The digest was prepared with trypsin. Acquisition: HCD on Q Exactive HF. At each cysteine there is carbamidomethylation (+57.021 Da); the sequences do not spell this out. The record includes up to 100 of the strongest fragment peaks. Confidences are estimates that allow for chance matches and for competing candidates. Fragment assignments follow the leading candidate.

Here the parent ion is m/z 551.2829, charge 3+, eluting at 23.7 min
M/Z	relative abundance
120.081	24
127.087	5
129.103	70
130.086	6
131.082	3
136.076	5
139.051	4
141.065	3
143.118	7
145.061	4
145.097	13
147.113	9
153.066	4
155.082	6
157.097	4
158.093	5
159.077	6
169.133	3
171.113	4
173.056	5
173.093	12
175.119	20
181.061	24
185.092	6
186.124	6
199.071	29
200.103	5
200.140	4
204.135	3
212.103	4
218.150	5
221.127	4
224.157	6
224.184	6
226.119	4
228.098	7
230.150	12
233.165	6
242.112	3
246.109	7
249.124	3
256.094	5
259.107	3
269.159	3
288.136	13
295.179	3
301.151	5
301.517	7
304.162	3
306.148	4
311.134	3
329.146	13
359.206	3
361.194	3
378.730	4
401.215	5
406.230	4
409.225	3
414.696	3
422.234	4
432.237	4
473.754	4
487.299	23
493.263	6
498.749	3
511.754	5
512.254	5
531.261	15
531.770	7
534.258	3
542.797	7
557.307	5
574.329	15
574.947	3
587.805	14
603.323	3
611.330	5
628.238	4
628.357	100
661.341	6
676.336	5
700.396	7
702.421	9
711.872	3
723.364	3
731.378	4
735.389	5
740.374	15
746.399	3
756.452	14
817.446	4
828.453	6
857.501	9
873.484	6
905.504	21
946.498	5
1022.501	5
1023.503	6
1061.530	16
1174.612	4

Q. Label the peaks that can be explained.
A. imm. F at 120.081, y1-H2O at 129.103, y1-NH3 at 130.086, a2 at 145.097, y1 at 147.113, b2-H2O at 155.082, b2 at 173.093, b3-H2O at 212.103, y7(2+) at 409.225, y8(2+) at 473.754, y4 at 487.299, y9(2+) at 531.261, y5-NH3 at 557.307, y5 at 574.329, y10(2+) at 587.805, y11(2+) at 661.341, y6 at 702.421, y12(2+) at 711.872, y13-H2O(2+) at 731.378, y13(2+) at 740.374, y7 at 817.446, y8 at 946.498, y9 at 1061.530, y10 at 1174.612

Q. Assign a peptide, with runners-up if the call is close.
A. ATGTFLN(deam)EDKSPSRK
Certainty: almost certain, 99%